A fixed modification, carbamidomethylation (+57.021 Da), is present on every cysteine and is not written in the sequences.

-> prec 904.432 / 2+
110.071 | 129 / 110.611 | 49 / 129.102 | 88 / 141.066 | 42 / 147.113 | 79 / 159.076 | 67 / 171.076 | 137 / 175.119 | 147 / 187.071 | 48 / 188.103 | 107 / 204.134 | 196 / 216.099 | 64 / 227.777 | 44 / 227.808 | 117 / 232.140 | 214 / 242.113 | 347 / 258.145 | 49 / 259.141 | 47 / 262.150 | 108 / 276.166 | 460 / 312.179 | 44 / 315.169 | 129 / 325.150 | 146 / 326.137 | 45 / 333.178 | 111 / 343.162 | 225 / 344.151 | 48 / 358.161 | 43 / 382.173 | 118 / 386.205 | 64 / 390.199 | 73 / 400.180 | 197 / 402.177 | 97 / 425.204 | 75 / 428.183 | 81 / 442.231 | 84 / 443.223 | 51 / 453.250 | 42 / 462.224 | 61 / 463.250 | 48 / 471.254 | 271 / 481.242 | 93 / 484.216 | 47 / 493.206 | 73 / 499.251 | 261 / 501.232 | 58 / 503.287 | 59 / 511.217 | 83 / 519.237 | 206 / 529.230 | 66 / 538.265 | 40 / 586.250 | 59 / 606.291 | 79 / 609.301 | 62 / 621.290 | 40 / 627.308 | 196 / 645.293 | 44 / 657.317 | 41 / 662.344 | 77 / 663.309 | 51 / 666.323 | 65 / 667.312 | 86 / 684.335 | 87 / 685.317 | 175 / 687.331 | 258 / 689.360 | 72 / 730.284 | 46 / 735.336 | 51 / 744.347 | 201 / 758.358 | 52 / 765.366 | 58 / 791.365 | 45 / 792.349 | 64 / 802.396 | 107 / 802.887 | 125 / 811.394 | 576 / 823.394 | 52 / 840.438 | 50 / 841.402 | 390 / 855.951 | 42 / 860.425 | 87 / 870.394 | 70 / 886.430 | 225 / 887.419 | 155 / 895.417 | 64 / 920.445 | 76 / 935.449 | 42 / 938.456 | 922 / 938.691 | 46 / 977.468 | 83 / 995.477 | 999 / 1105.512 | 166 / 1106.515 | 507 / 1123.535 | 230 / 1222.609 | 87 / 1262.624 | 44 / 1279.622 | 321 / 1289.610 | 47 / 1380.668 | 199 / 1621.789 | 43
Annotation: y1-H2O = 129.102, y1 = 147.113, a2 = 159.076, internal P(ox)G = 171.076, b2 = 187.071, y2 = 204.134, internal P(ox)GA = 242.113, internal TGV = 258.145, y3-H2O = 315.169, y3 = 333.178, internal P(ox)GAT = 343.162, internal TGVQ = 386.205, a5 = 400.180, b5 = 428.183, y4 = 462.224, internal P(ox)GATGV = 499.251, y5-H2O = 501.232, b6-H2O = 511.217, y5 = 519.237, b6 = 529.230, b7 = 586.250, a8 = 657.317, b8-H2O = 667.312, b8 = 685.317, y7 = 687.331, y8 = 744.347, y18-H2O 2+ = 802.396, y18-NH3 2+ = 802.887, y18 2+ = 811.394, y9-H2O = 823.394, y9 = 841.402, b10 = 870.394, p-H2O 2+ = 895.417, y10-H2O = 920.445, y10 = 938.456, y11-H2O = 977.468, y11 = 995.477, y12-H2O = 1105.512, y12-NH3 = 1106.515, y12 = 1123.535, y13 = 1222.609, y14-NH3 = 1262.624, y14 = 1279.622, b15 = 1289.610, y15 = 1380.668, y18 = 1621.789
Peptide call: GEP(ox)GATGVQGPPGPAGEEGK [0.40]
Observed mass: 1806.849 Da

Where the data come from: The sample analysed here came from Mus musculus. The study asks how changes in global protein synthesis rates alter protein degradation and dilution rates in mammalian cells. It combines live-cell imaging and modelling with label-free proteomics of mouse fibroblasts (NIH/3T3) and mouse embryonic stem cells (CGR8) treated with cycloheximide or DMSO vehicle. Proteolysis was carried out with trypsin. Data were collected with HCD fragmentation on Orbitrap Exploris 480.